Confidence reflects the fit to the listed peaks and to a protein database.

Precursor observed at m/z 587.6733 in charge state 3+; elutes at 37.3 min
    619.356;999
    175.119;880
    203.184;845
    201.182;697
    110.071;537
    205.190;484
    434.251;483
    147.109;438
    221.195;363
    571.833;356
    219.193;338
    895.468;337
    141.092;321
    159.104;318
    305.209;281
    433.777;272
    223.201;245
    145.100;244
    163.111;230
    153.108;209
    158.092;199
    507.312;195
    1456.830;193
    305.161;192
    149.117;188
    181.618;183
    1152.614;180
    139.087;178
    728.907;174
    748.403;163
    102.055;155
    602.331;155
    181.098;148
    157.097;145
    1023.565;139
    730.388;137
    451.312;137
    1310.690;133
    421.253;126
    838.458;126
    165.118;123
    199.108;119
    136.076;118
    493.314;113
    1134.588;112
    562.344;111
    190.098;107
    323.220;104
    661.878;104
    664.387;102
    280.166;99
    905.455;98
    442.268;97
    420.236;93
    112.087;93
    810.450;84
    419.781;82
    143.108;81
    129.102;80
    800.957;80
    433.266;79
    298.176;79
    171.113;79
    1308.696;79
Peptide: [iTRAQ8plex]-EK[iTRAQ8plex]FEPTVFR
Probability: 99%
Elemental formula: C68[13C]14H129N19[15N]2O21 | Monoisotopic mass: 1760.0082 Da | Precursor mass error: -5.8 ppm | Share of listed intensity explained: 37% | Bonds covered: 6 of 8 | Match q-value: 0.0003 | Order taken from the database: P5-T6, V7-F8
Ions assigned:
    619.356;999 <y5>
    175.119;880 <y1>
    203.184;845 <unknown>
    201.182;697 <unknown>
    110.071;537 <unknown>
    205.190;484 <unknown>
    434.251;483 <b1>
    147.109;438 <unknown>
    221.195;363 <unknown>
    571.833;356 <b4++>
    219.193;338 <unknown>
    895.468;337 <y7>
    141.092;321 <unknown>
    159.104;318 <unknown>
    305.209;281 <whole tag>
    433.777;272 <b2++>
    223.201;245 <unknown>
    145.100;244 <unknown>
    163.111;230 <unknown>
    153.108;209 <unknown>
    158.092;199 <y1-NH3>
    507.312;195 <b3++>
    1456.830;193 <unknown>
    305.161;192 <y2-NH3>
    149.117;188 <unknown>
    181.618;183 <unknown>
    1152.614;180 <unknown>
    139.087;178 <unknown>
    728.907;174 <unknown>
    748.403;163 <y6>
    102.055;155 <immonium E>
    602.331;155 <y5-NH3>
    181.098;148 <unknown>
    157.097;145 <unknown>
    1023.565;139 <unknown>
    730.388;137 <y6-H2O>
    451.312;137 <unknown>
    1310.690;133 <unknown>
    421.253;126 <y3>
    838.458;126 <unknown>
    165.118;123 <unknown>
    199.108;119 <unknown>
    136.076;118 <unknown>
    493.314;113 <unknown>
    1134.588;112 <unknown>
    562.344;111 <unknown>
    190.098;107 <unknown>
    323.220;104 <unknown>
    661.878;104 <b6-H2O++>
    664.387;102 <y8++>
    280.166;99 <internal PTV-H2O>
    905.455;98 <unknown>
    442.268;97 <unknown>
    420.236;93 <unknown>
    112.087;93 <immonium R-NH3>
    810.450;84 <unknown>
    419.781;82 <unknown>
    143.108;81 <unknown>
    129.102;80 <unknown>
    800.957;80 <unknown>
    433.266;79 <unknown>
    298.176;79 <internal PTV>
    171.113;79 <unknown>
    1308.696;79 <unknown>

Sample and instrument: The sample was taken from Capra hircus. Experimental condition: strain: Anhui white goat; material: ovary; itraq mix: prepubertal and pubertal ovaries. Proteins were cut into peptides with trypsin. The measurements were made on Q Exactive HF.